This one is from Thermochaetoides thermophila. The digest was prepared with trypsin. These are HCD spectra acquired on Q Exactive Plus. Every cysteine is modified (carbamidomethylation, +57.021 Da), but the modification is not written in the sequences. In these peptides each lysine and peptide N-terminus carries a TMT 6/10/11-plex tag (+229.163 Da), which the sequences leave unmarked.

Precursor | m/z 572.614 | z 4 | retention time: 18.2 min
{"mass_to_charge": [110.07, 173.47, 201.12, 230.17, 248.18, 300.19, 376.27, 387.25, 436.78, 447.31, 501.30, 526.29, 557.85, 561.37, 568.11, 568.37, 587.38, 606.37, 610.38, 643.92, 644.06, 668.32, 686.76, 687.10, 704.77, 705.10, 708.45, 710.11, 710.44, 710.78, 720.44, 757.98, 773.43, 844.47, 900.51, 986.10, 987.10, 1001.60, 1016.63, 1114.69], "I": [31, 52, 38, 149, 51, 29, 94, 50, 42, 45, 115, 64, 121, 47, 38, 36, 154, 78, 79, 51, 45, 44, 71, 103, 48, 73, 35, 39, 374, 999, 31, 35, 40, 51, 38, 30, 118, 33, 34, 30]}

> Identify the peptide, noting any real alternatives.
#1 GKEVELPLKTEK (prob. 99%)

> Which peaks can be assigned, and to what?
{"230.17": "tag ion", "376.27": "y(1)", "387.25": "b(3)²⁺", "436.78": "b(4)²⁺", "501.30": "b(5)²⁺", "557.85": "b(6)²⁺", "561.37": "b(9)³⁺", "568.11": "parent-H2O⁴⁺", "568.37": "parent-H2O⁴⁺ M+1", "587.38": "y(6)²⁺", "606.37": "y(3)", "643.92": "y(7)²⁺", "708.45": "y(8)²⁺", "757.98": "y(9)²⁺", "1001.60": "b(5)", "1114.69": "b(6)"}